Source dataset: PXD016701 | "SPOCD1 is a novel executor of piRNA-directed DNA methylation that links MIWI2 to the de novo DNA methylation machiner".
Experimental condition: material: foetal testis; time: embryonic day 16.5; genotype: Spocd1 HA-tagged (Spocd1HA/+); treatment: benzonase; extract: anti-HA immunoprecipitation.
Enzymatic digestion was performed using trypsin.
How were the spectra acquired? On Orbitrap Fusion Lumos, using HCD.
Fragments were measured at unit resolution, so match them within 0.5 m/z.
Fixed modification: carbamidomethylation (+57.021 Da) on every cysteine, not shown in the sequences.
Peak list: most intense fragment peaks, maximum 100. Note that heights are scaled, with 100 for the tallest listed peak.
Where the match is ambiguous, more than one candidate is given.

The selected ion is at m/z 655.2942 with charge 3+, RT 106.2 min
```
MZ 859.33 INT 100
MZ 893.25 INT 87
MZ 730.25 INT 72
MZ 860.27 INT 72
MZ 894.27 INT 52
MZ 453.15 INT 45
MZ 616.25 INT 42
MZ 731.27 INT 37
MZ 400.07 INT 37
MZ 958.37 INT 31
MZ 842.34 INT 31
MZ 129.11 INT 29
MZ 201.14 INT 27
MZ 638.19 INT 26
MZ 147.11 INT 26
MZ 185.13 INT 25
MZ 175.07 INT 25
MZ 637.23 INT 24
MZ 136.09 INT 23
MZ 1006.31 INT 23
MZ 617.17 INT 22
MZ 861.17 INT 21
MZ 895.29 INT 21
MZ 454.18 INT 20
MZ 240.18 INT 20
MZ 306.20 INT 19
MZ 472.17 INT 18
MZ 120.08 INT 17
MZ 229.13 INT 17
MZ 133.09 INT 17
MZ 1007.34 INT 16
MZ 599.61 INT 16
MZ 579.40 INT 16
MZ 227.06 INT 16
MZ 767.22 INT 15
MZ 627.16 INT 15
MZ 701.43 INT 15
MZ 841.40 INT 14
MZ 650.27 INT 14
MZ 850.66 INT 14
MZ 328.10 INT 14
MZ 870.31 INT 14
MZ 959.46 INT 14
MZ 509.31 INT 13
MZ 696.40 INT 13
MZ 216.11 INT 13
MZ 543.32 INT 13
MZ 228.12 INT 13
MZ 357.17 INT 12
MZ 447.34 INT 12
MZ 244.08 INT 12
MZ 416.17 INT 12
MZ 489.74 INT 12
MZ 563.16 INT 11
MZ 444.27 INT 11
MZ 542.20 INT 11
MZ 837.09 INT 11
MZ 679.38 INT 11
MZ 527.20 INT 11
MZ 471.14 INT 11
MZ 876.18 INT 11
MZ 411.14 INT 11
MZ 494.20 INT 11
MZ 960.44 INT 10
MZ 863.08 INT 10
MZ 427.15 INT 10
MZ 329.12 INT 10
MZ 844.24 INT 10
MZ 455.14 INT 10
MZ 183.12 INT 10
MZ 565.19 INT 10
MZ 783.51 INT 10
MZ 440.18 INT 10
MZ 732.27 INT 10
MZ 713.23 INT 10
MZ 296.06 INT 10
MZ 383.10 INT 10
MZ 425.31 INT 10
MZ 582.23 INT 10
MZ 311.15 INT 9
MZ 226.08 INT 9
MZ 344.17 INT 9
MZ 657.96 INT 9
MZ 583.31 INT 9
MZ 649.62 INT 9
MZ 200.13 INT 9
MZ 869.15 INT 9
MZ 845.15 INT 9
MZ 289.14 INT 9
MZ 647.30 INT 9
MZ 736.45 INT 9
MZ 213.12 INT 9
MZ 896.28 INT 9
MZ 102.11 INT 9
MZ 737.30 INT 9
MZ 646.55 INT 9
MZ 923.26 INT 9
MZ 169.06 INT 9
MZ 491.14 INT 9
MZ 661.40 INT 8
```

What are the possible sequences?
1. (-17.03)-QQCYSKDIVENYFMR (prob. 99%)

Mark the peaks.
120.08 → immonium F
136.09 → immonium Y
175.07 → y1
306.20 → y2
400.07 → b3
447.34 → b7++
453.15 → y3
563.16 → b4
616.25 → y4
617.17 → y4 isotope
657.96 → y10++
701.43 → y11++
713.23 → y5-NH3
730.25 → y5
731.27 → y5 isotope
859.33 → y6
863.08 → y13++
893.25 → b7
894.27 → b7 isotope
958.37 → y7
959.46 → y7 isotope
1006.31 → b8
1007.34 → b8 isotope

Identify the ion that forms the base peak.
The peak at m/z 859.33 belongs to y6, i.e. the last 6 residues (ENYFMR), charge 1+.